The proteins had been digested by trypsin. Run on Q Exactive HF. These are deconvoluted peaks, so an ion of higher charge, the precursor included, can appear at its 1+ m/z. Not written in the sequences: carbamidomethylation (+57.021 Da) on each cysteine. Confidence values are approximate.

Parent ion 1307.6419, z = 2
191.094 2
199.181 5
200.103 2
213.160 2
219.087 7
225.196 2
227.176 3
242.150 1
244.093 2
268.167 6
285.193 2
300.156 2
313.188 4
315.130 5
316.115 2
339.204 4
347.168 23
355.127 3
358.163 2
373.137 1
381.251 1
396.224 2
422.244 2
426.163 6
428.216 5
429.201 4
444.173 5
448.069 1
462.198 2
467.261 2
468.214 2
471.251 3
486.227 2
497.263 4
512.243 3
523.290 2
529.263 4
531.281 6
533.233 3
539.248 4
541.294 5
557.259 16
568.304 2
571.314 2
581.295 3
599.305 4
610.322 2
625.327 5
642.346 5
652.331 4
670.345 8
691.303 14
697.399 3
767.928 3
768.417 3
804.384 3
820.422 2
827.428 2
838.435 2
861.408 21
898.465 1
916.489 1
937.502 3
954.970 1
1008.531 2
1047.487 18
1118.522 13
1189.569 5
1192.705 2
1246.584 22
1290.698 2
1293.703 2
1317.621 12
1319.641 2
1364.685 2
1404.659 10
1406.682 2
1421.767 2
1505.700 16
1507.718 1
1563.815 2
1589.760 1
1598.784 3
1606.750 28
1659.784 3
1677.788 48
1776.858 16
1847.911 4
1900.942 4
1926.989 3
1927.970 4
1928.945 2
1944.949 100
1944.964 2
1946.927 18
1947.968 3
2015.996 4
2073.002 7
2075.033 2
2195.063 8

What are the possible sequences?
LIEDAGAPAVATTSAGAAWGLGTADGDR
Est. probability: 0.99

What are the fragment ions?
a2 199.181, int. AGA 200.103, b2 227.176, int. AVA 242.150, int. DAG 244.093, int. PAV 268.167, int. DAGA 315.130, int. EDA 316.115, int. APAV 339.204, y3 347.168, int. IED 358.163, int. EDAG 373.137, int. IEDA 429.201, y4 462.198, b4 471.251, y5 533.233, a6 571.314, b6-H2O 581.295, b6 599.305, a7 642.346, b7-H2O 652.331, b7 670.345, y7 691.303, y8 804.384, b9-H2O 820.422, b9 838.435, y9 861.408, b10 937.502, b11 1008.531, y10 1047.487, y11 1118.522, y12 1189.569, y13 1246.584, y14 1317.621, y15 1404.659, y16 1505.700, y17 1606.750, y18-H2O 1659.784, y18 1677.788, y19 1776.858, y20 1847.911, y21 1944.949, y22 2015.996, y23 2073.002